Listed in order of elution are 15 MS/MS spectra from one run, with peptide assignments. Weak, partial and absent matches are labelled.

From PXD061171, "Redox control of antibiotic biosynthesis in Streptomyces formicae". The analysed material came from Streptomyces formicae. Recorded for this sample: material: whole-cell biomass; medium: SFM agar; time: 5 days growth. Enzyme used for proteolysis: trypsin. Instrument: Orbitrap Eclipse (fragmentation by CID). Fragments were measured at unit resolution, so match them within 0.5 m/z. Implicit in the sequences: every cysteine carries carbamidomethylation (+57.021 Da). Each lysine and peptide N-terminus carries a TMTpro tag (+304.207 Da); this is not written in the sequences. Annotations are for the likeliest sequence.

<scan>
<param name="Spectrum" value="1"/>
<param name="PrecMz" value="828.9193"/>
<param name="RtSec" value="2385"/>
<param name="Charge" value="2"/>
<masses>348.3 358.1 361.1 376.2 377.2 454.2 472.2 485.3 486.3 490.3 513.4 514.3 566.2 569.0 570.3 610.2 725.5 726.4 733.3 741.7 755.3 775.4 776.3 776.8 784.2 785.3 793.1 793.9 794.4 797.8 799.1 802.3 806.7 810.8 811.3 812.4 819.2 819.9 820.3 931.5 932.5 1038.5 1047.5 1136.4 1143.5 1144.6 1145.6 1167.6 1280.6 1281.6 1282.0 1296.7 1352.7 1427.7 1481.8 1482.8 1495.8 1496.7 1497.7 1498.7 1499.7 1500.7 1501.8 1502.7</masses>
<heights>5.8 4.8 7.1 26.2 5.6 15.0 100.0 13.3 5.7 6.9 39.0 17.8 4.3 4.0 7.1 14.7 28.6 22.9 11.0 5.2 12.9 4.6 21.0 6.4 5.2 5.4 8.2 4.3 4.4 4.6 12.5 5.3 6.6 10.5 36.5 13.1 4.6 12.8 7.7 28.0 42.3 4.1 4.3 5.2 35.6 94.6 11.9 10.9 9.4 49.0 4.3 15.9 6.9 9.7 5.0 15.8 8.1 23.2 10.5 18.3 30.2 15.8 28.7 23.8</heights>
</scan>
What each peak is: y10 = 1144.6; y11 = 1281.6; y8 = 932.5; b2 = 513.4; b4 = 725.5; b1 = 376.2; b2 isotope = 514.3; b9 = 1296.7; b11 = 1482.8; a2 = 485.3; precursor-H2O²⁺ = 819.9; y10 isotope = 1145.6; b8 = 1167.6; y3 = 361.1; y4 = 490.3; a1 = 348.3; b1 isotope = 377.2; y7-NH3 = 802.3; y9 = 1047.5; b7 = 1038.5
Best match: AHPDLAQ[+0.9840]EEGER 90%
Backbone bonds with an ion: 8 of 11

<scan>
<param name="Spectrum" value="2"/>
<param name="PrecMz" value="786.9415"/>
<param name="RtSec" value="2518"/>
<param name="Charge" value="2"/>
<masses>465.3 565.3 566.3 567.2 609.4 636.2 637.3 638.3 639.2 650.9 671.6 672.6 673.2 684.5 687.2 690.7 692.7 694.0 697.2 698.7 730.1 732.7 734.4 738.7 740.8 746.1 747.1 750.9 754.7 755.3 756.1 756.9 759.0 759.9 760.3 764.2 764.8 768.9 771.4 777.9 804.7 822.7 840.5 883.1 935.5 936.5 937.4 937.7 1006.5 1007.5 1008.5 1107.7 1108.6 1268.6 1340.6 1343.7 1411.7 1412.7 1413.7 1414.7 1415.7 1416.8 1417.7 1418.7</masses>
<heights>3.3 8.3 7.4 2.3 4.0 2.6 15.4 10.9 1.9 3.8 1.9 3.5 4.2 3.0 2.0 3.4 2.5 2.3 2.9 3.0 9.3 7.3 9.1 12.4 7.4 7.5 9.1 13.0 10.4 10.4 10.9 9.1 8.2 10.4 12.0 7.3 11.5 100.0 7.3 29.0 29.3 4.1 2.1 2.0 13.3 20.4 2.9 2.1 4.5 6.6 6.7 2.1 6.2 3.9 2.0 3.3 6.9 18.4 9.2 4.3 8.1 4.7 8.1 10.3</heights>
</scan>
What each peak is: b6 = 936.5; b3 = 637.3; y7 = 935.5; b4 = 734.4; y3 = 565.3; b2 = 566.3; b7 = 1007.5; y8 = 1006.5; a3 = 609.4; b1 = 465.3; b6 isotope = 937.4; y4 = 636.2; b2 isotope = 567.2; y9 = 1107.7
Best match: CTAPTTAGGK with an M+1 precursor 99%
Backbone bonds with an ion: 6 of 9

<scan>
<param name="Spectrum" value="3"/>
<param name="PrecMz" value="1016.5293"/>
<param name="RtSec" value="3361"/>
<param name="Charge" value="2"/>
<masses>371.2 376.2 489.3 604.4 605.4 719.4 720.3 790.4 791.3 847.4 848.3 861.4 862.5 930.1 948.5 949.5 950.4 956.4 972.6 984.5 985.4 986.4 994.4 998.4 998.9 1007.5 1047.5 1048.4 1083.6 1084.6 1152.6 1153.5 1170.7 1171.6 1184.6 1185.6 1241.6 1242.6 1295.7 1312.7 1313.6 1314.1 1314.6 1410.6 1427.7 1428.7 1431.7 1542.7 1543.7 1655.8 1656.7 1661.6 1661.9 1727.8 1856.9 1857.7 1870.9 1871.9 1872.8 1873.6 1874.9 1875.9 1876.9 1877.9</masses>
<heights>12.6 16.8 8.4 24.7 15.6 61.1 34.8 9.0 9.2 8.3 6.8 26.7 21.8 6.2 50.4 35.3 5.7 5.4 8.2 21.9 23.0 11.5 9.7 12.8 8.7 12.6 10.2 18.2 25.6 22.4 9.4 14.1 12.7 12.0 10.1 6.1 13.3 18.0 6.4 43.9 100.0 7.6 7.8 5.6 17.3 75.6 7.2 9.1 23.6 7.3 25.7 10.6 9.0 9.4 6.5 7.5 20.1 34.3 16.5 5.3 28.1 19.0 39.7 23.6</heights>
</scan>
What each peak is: b4 = 719.4; y8 = 948.5; y12 = 1312.7; y8 isotope = 949.5; b4 isotope = 720.3; y7 = 861.4; b8 = 1083.6; b3 = 604.4; b8 isotope = 1084.6; b7 = 984.5; y13 = 1427.7; b1 = 376.2; y11 = 1241.6; b9 = 1170.7; y3 = 371.2; y9 = 1047.5; y10 = 1184.6; b9-H2O = 1152.6; y14 = 1542.7; b5 = 790.4; b2 = 489.3; b6 = 847.4; b15 isotope = 1857.7; y15 = 1655.8; b15 = 1856.9; y12-NH3 = 1295.7; y10 isotope = 1185.6; y13-NH3 = 1410.6; a7 = 956.4
Best match: ALDDAGHVSPYTEPVR with an M+1 precursor 99%
Backbone bonds with an ion: 11 of 15

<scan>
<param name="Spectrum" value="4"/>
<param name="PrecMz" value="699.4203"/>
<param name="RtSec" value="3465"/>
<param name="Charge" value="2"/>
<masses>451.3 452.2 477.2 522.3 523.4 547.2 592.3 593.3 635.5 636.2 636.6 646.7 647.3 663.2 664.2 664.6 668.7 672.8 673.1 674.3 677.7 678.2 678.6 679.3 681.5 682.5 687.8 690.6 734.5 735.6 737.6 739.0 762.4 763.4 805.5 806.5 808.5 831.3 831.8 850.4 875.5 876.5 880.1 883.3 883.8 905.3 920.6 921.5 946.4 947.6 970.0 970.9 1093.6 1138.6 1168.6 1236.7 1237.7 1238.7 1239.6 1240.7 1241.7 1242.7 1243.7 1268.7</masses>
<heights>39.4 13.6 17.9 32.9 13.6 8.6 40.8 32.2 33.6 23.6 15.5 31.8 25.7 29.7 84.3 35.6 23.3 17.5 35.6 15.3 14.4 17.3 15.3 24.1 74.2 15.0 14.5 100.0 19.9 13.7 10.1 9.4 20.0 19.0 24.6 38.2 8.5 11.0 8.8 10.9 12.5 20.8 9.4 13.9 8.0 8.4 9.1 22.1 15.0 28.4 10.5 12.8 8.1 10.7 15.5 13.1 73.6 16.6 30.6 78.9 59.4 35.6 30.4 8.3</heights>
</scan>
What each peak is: b3 = 592.3; y1 = 451.3; y3 = 635.5; y2 = 522.3; b4 = 663.2; y5 = 805.5; b5 = 762.4; y4 = 734.5; b2 = 477.2; b7 = 946.4; y1 isotope = 452.2; y2 isotope = 523.4; b6 = 875.5; y6 = 920.6
Best match: GDDAVLAK with an M+1 precursor 99%
Backbone bonds with an ion: 6 of 7

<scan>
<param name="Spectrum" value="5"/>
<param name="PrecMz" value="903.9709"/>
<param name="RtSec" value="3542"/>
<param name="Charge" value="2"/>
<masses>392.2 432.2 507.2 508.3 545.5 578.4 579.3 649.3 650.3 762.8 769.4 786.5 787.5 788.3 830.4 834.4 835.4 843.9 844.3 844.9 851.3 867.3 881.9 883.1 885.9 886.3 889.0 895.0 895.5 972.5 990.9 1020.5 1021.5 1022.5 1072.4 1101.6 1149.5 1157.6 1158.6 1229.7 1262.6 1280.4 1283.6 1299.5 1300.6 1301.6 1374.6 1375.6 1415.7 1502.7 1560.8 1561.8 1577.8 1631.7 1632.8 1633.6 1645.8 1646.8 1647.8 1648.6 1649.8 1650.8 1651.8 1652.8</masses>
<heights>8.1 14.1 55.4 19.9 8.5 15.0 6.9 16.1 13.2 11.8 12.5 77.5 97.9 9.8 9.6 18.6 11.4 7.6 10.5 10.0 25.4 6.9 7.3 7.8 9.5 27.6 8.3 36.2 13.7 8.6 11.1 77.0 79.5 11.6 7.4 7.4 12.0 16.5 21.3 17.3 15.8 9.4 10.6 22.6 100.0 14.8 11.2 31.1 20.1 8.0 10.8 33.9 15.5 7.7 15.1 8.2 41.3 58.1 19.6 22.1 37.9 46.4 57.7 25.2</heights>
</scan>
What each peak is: y13 = 1300.6; b8 = 1021.5; y7 = 786.5; b2 = 507.2; precursor-H2O²⁺ = 895.0; b13 = 1561.8; b11 = 1375.6; y11 = 1158.6; y14 = 1415.7; b2 isotope = 508.3; y12 = 1229.7; b4 = 649.3; b10 = 1262.6; b14 = 1632.8; b3 = 578.4; y13 isotope = 1301.6; y4 = 432.2; b9 = 1149.5; b8 isotope = 1022.5; b6 = 835.4; y13-NH3 = 1283.6; y9 = 972.5; y5 = 545.5; b14 isotope = 1633.6; b1 = 392.2; y10 = 1101.6; b3 isotope = 579.3
Best match: SDAAGQ[+0.9840]ADQLIGEAR 75% / SDAAGQADQ[+0.9840]LIGEAR 15%

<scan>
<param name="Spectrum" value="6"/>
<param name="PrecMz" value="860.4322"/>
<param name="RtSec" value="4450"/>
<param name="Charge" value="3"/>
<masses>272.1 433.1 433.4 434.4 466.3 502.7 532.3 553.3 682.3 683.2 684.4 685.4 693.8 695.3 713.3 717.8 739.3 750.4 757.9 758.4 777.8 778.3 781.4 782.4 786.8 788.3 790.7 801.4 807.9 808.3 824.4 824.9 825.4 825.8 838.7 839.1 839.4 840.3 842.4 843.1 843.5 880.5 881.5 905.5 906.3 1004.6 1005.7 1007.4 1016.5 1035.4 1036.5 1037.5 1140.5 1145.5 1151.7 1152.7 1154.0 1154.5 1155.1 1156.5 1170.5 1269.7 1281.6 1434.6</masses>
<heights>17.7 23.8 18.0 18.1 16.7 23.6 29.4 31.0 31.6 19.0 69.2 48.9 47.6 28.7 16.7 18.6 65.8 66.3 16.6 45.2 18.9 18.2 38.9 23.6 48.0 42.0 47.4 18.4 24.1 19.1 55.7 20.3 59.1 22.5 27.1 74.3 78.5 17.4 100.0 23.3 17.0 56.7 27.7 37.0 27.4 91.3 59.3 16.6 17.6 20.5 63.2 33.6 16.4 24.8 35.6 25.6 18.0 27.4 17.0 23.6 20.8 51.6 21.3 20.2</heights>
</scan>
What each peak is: b7 = 1004.6; y10 = 1036.5; b7 isotope = 1005.7; y8 = 880.5; y14²⁺ = 788.3; y7 = 781.4; b6 = 905.5; b8 = 1151.7; y10 isotope = 1037.5; y6 = 682.3; y5 = 553.3; y8 isotope = 881.5; b19²⁺ = 1154.5; b8 isotope = 1152.7; b7²⁺ = 502.7; y7 isotope = 782.4; b1 = 434.4; y2 = 272.1; y4 = 466.3
Best match: EVGDSLVFM[+15.9949]DEGVVVESGHPR with an M+1 precursor 99%
Backbone bonds with an ion: 11 of 20

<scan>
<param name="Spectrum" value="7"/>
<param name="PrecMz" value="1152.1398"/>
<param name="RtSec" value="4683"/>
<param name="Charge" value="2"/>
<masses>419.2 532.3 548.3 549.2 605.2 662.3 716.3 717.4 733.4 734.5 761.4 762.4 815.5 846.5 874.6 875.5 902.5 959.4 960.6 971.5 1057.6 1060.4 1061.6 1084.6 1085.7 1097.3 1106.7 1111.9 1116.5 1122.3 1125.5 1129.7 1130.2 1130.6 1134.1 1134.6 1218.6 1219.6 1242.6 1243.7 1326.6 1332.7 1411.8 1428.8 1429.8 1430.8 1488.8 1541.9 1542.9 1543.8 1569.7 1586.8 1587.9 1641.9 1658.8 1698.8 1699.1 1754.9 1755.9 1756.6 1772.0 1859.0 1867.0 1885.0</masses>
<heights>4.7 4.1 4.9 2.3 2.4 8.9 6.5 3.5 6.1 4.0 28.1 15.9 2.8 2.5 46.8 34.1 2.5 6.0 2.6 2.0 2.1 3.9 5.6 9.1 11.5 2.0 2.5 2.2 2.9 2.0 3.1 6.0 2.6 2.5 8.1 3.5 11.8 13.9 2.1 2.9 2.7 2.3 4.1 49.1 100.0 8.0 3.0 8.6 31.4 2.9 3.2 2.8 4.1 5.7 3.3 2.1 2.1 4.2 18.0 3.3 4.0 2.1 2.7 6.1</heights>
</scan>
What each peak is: y16 = 1428.8; b6 = 874.6; b5 = 761.4; b5 isotope = 762.4; y14 = 1218.6; b8 = 1084.6; b4 = 662.3; y17 = 1541.9; y8 = 716.3; a5 = 733.4; y13-H2O = 1129.7; y11 = 959.4; b2 = 548.3; b1 = 419.2; y20 = 1754.9; y6 = 532.3; y16-NH3 = 1411.8; y12 = 1060.4; y8 isotope = 717.4; b14-NH3 = 1569.7; b14 = 1586.8; y9 = 815.5; b11-NH3 = 1326.6; y21-NH3 = 1867.0; y11 isotope = 960.6; a6 = 846.5; y10 = 902.5; b3 = 605.2; b2 isotope = 549.2; b10 = 1242.6; b7 = 971.5
Best match: NEGGVLPLASTGSVALSGAAAR with an M+1 precursor 98%
Backbone bonds with an ion: 14 of 21

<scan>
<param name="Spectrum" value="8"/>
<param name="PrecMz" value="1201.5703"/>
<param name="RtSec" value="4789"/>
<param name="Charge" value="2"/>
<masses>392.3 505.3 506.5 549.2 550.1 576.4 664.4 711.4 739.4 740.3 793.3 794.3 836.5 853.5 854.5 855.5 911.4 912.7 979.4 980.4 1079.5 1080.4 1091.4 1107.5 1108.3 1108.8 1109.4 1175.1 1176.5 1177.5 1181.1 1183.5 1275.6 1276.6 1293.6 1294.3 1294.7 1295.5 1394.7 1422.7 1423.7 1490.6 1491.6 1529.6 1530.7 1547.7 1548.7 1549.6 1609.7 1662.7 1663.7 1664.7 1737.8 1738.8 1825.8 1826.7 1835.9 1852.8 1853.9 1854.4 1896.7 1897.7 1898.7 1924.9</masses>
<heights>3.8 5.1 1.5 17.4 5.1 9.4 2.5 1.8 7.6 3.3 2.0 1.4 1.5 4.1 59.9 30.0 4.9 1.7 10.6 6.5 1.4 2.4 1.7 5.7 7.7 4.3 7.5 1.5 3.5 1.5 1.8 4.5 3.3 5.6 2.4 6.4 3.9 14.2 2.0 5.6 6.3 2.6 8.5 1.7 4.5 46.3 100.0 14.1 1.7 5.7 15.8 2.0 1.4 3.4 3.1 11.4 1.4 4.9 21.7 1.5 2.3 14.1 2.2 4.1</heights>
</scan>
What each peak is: b5 = 854.5; y14 = 1547.7; b5 isotope = 855.5; y5 = 549.2; y8 = 979.4; b3 = 576.4; y9 = 1108.3; b4 = 739.4; y15 = 1662.7; b8 = 1107.5; b11 = 1422.7; y5 isotope = 550.1; b2 = 505.3; b14 = 1852.8; b6 = 911.4; y14-NH3 = 1530.7; b1 = 392.3; b9-H2O = 1176.5; b4 isotope = 740.3; b10-H2O = 1275.6; y16 = 1825.8; y13 = 1490.6; y6 = 664.4; b10 = 1293.6; y17 = 1896.7; a11 = 1394.7; y7 = 793.3; a4 = 711.4; y14-H2O = 1529.6; b13 = 1737.8
Best match: SIAYDGPVSVEWEDAGMDR with an M+1 precursor 99%
Backbone bonds with an ion: 12 of 18

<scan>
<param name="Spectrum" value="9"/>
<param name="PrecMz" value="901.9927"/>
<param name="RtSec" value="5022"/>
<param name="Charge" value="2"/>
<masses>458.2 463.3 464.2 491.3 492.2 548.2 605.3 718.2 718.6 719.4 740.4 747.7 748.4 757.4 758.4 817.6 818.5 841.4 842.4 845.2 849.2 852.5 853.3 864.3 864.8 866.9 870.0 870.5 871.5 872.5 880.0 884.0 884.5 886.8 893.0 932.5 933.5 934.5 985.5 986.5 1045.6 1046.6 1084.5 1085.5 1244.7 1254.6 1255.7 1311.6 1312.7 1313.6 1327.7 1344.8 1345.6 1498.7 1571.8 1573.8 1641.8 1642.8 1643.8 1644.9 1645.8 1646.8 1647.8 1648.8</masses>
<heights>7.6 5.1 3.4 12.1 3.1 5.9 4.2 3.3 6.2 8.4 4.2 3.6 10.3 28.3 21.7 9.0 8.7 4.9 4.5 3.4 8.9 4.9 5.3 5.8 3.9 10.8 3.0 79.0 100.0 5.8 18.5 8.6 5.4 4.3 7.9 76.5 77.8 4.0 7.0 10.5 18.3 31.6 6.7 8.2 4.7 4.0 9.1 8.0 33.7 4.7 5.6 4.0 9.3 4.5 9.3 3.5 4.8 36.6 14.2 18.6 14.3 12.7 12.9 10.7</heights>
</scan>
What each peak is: y8 = 870.5; b6 = 932.5; y7 = 757.4; b7 = 1045.6; b1 = 491.3; b5 = 817.6; y13 = 1311.6; y4 = 458.2; y9 = 985.5; y10 = 1084.5; b4 = 718.6; b2 = 548.2; b10-NH3 = 1327.7; a1 = 463.3; y8-H2O = 852.5; b3 = 605.3; y7-NH3 = 740.4; y12 = 1254.6; b10 = 1344.8; b1 isotope = 492.2
Best match: WGGIVDLPTTPEGR with an M+1 precursor 99%
Backbone bonds with an ion: 8 of 13

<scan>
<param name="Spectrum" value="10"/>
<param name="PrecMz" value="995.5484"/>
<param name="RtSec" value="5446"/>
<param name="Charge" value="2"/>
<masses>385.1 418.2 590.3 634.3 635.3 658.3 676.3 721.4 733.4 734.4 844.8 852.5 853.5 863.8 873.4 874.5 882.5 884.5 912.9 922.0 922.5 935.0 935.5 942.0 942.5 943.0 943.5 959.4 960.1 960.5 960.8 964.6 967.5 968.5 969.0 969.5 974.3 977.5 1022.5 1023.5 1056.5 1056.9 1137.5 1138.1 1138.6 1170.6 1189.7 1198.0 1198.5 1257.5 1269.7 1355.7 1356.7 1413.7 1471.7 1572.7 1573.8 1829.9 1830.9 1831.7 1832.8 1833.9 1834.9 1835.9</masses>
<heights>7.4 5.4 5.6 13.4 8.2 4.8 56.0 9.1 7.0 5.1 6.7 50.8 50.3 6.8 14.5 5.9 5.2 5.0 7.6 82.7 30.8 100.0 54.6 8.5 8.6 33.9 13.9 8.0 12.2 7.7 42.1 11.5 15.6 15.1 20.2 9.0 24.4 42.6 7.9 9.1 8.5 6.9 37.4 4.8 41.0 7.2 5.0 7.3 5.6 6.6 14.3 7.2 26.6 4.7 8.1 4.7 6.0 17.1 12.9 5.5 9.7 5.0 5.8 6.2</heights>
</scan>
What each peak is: y8 = 852.5; b8 = 1137.5; y9 = 967.5; b3 = 634.3; b7 = 1022.5; y3 = 385.1; y13 = 1355.7; b4 = 733.4
Best match: TLDVSSDDPLSAVLPR with an M+1 precursor 50%

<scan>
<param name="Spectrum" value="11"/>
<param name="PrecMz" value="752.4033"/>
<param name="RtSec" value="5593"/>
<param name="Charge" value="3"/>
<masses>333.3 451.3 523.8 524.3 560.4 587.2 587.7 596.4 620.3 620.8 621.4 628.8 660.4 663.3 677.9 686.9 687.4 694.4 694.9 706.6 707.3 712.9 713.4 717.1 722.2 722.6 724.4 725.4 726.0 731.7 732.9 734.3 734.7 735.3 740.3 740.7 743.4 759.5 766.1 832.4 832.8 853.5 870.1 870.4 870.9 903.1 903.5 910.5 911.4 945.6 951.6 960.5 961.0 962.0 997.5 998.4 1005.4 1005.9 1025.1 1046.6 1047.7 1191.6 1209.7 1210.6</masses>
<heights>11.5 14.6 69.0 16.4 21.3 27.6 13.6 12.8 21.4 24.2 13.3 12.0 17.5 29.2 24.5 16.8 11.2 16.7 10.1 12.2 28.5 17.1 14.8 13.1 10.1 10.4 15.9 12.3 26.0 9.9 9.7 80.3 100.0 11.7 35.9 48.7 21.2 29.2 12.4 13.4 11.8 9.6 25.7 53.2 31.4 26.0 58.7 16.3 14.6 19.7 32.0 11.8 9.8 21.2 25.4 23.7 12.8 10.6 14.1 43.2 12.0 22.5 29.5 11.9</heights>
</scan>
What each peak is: b7²⁺ = 523.8; b7 = 1046.6; b16-H2O²⁺ = 951.6; y12 = 1209.7; b4 = 759.5; b6 = 945.6; b3 = 660.4; b11²⁺ = 686.9; y6 = 713.4; b17²⁺ = 1025.1; b7 isotope = 1047.7; y12 isotope = 1210.6; b16²⁺ = 960.5; b14²⁺ = 853.5
Best match: LELVGETPAGTGIYTIEST 90%
Backbone bonds with an ion: 9 of 18

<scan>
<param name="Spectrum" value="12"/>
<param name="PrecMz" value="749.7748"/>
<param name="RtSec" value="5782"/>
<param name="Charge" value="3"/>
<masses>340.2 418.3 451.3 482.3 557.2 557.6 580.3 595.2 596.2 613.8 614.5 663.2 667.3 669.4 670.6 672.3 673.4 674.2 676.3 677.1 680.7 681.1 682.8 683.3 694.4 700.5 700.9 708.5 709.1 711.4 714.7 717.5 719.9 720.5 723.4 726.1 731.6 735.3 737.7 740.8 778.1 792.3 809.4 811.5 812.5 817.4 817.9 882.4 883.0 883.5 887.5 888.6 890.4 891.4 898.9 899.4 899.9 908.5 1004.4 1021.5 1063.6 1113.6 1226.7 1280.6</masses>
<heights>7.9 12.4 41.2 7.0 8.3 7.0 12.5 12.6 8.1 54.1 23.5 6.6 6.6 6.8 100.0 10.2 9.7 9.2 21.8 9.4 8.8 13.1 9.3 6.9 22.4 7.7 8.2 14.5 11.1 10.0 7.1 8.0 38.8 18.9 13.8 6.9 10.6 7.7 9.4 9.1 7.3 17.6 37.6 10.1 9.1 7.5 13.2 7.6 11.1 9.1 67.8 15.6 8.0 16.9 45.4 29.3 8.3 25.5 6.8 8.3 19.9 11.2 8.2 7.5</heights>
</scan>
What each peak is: b10²⁺ = 670.6; b6 = 887.5; b9²⁺ = 613.8; b14²⁺ = 898.9; y1 = 451.3; b11²⁺ = 719.9; y4 = 809.4; y5 = 908.5; y3 = 694.4; b6 isotope = 888.6; y9²⁺ = 681.1; y2 = 580.3; b1 = 418.3; b8 = 1113.6; y6 = 1021.5; b8²⁺ = 557.2; b9 = 1226.7; y6-NH3 = 1004.4
Best match: LLDLGAPEIIVN[+0.9840]NEK 95%
Backbone bonds with an ion: 9 of 14

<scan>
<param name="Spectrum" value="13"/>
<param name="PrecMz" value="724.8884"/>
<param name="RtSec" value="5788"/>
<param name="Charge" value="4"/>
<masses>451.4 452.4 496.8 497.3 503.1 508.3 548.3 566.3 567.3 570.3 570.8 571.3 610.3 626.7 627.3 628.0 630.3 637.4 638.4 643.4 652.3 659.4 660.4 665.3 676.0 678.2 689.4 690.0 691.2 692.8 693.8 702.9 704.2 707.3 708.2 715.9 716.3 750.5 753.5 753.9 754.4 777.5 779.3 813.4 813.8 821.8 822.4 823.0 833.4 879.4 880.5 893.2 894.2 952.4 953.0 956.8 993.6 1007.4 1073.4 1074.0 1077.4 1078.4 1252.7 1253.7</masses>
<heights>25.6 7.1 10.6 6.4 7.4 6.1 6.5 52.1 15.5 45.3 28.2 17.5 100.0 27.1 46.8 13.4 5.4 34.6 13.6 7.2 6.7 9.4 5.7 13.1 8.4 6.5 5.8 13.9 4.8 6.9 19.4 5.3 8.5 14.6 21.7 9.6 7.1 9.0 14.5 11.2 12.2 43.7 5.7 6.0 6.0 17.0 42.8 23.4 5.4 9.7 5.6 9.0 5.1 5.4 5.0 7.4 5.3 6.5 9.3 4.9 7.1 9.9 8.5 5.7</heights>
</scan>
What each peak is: y2 = 566.3; b7²⁺ = 570.3; y3 = 637.4; y1 = 451.4; y13²⁺ = 821.8; y2 isotope = 567.3; y3 isotope = 638.4; b5 = 879.4; b3 = 659.4; b17²⁺ = 1073.4; y4 = 750.5; b8 = 1252.7; y1 isotope = 452.4; y2-H2O = 548.3; b8 isotope = 1253.7; b5 isotope = 880.5
Best match: QLLYGLM[+15.9949]LPSGCDAAYALADK with an M+2 precursor 95%
Backbone bonds with an ion: 8 of 20

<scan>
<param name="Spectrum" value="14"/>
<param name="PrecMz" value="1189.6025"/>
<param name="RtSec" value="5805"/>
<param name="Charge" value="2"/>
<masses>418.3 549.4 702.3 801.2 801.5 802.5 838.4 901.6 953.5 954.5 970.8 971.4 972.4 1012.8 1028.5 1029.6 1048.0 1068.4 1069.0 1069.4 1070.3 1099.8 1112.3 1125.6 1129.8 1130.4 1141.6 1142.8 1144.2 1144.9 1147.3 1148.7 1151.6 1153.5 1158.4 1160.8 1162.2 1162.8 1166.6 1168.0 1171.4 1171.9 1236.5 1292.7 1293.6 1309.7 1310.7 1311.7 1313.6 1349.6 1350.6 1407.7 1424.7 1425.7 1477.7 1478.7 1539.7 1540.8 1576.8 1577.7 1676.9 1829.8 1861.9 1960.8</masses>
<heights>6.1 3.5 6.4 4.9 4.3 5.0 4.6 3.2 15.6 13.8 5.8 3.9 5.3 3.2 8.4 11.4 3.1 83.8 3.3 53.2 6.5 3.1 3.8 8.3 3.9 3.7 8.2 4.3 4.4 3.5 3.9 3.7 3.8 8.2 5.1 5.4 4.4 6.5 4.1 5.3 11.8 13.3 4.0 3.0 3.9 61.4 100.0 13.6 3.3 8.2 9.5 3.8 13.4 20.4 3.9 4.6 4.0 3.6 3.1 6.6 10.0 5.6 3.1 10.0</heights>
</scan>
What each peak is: y13 = 1310.7; b6 = 1068.4; y14 = 1425.7; b5 = 953.5; y13 isotope = 1311.7; y10 = 1029.6; y18 = 1960.8; y11-NH3 = 1125.6; b9 = 1349.6; b1 = 418.3; y17 = 1829.8; y7 = 802.5; b4 = 838.4; b8 = 1236.5; b7-H2O = 1147.3; y13-NH3 = 1293.6; b11 = 1477.7; y14-H2O = 1407.7; b2 = 549.4; y8 = 901.6; b12 = 1576.8; b15 = 1861.9; y13-H2O = 1292.7
Best match: LMCEDDPALGAVVGQ[+0.9840]WVGR 50% / LMCEDDPALGAVVGQWVGR with an M+1 precursor 40%
Deamidation and a 13C precursor both add about 1 Da.

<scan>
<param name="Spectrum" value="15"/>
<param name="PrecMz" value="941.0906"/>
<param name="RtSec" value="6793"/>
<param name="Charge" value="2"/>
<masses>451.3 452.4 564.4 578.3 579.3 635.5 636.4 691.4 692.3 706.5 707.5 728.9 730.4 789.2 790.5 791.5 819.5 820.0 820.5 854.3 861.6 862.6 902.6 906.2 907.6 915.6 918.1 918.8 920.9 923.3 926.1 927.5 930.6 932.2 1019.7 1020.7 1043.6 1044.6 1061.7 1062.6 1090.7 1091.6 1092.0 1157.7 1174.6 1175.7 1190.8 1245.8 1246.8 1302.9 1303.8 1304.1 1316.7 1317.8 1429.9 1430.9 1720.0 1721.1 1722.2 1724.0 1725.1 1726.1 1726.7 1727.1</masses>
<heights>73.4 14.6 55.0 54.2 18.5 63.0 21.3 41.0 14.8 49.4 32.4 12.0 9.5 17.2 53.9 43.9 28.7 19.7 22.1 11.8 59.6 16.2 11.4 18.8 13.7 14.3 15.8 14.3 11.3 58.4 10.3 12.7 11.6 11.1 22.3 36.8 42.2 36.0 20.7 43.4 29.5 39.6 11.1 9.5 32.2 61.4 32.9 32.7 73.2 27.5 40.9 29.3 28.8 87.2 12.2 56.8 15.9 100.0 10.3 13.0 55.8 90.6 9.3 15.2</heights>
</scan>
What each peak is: y1 = 451.3; y3 = 635.5; b6 = 861.6; y2 = 564.4; b3 = 578.3; b5 = 790.5; y4 = 706.5; b8-H2O = 1043.6; b4 = 691.4; b10 = 1245.8; b9 = 1174.6; y8 = 1090.7; b11 = 1316.7; y5 = 819.5; y10 = 1302.9; y7 = 1019.7; y3 isotope = 636.4; b8 = 1061.7; b3 isotope = 579.3; b6 isotope = 862.6; b4 isotope = 692.3; y1 isotope = 452.4; y6-NH3 = 915.6; b12 = 1429.9; b7-H2O = 930.6
Best match: GTDLVASLLAALK with an M+1 precursor 99%
Backbone bonds with an ion: 9 of 12